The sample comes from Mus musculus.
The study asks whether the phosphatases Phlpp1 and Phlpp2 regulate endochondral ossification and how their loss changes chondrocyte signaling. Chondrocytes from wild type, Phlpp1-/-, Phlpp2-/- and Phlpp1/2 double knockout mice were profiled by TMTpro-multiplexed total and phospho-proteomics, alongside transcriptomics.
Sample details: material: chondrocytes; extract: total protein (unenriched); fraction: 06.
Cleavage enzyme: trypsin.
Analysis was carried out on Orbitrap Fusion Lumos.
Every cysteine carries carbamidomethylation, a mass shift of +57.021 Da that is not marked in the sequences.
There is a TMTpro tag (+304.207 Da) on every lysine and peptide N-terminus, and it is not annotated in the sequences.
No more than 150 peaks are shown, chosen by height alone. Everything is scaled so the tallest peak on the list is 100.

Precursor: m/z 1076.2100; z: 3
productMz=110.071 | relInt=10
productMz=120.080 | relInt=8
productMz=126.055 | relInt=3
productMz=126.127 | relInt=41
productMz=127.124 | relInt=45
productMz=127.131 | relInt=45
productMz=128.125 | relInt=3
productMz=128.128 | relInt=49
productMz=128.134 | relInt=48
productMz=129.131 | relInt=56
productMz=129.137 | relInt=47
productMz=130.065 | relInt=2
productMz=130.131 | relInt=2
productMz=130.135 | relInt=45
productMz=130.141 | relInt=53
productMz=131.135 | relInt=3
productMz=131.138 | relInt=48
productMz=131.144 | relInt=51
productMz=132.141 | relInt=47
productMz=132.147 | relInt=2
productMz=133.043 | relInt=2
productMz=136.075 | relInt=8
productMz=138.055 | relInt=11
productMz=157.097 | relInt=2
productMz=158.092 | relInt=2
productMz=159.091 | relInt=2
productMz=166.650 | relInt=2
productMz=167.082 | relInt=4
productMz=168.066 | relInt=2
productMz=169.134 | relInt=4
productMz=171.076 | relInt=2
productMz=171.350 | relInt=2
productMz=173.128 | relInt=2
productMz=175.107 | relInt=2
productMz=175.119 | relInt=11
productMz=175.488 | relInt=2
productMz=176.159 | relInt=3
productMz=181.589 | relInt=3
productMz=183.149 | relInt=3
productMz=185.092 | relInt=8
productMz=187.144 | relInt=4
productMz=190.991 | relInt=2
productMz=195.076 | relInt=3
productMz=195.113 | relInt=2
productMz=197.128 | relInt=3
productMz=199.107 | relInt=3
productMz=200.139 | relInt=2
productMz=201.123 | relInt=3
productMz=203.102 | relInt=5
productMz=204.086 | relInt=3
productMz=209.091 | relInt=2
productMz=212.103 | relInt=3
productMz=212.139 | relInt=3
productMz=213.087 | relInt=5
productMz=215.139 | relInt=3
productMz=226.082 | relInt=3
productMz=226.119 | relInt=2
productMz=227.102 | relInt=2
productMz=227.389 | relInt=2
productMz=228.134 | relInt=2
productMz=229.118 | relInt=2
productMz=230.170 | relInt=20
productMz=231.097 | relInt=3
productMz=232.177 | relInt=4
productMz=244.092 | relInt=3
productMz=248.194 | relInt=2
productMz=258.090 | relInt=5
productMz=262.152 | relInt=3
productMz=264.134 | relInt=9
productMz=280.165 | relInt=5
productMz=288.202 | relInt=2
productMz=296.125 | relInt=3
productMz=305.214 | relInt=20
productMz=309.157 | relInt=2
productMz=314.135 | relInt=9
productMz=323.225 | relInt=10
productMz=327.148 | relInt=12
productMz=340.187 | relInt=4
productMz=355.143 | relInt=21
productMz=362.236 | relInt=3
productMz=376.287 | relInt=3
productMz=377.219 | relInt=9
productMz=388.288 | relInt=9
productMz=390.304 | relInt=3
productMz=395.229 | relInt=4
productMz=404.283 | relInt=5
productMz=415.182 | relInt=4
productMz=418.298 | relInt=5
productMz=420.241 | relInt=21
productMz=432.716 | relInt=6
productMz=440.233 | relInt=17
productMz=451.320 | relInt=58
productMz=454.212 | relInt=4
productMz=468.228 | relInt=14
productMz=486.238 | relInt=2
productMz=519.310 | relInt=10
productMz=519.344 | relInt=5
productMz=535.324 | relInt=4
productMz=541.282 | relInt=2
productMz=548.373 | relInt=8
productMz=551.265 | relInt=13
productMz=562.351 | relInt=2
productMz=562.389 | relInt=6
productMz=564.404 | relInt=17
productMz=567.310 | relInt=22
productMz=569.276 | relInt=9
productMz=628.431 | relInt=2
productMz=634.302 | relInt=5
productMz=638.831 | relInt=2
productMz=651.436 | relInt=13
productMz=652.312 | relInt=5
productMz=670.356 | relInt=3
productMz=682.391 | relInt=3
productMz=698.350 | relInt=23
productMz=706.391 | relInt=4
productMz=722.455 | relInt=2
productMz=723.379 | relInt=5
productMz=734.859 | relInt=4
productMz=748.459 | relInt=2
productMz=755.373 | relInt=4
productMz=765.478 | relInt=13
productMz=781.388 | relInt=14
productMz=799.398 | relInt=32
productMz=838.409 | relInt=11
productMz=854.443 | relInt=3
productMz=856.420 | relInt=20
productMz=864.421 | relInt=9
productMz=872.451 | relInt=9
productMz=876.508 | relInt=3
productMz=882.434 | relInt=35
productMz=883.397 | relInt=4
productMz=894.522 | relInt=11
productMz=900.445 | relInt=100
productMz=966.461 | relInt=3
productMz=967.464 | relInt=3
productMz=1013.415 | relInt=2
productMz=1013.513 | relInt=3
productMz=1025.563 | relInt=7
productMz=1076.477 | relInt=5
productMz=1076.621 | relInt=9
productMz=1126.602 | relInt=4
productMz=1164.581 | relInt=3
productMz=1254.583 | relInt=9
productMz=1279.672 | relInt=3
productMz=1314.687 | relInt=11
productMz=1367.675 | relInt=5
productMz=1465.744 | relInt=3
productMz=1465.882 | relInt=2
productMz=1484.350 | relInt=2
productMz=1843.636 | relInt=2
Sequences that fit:
1. DFMTTPPCITTETISTTMENSLK (99%)
Calculated mass: 3225.6104 Da
Intensity explained: 72%
From protein: Band 4.1-like protein 1 (Epb41l1, Q9Z2H5)
Location: 737-759
Neutral mass: 3225.608 Da
Annotation: 900.445 b5; 451.320 y1; 129.131 tag reporter; 130.141 tag reporter; 131.144 tag reporter; 128.128 tag reporter; 131.138 tag reporter; 128.134 tag reporter; 132.141 tag reporter; 129.137 tag reporter; 127.131 tag reporter; 127.124 tag reporter; 130.135 tag reporter; 126.127 tag reporter; 882.434 b5-H2O; 799.398 b4; 698.350 b3; 567.310 b2; 355.143 PPC internal; 420.241 b1; 305.214 intact tag; 564.404 y2; 468.228 PPCI internal; 781.388 b4-H2O; 765.478 y4; 651.436 y3; 1314.687 y9; 894.522 y5; 1254.583 b8; 569.276 PPCIT internal; 872.451 a5; 185.092 TT-H2O internal; 120.080 imm(F); 1025.563 y6; 1367.675 b9; 258.090 PC internal; 203.102 TT internal; 213.087 TE-H2O internal; 1126.602 y7; 187.144 IT-CO internal; 128.125 tag reporter; 197.128 IT-H2O internal; 876.508 y5-H2O; 131.135 tag reporter; 199.107 TP internal; 215.139 IT internal; 670.356 a3; 231.097 TE internal; 201.123 IS internal; 244.092 EN internal; 226.082 EN-H2O internal; 748.459 y4-NH3; 132.147 tag reporter; 173.128 IS-CO internal; 175.107 TT-CO internal; 130.131 tag reporter; 195.113 PP internal; 133.043 imm(C(cam))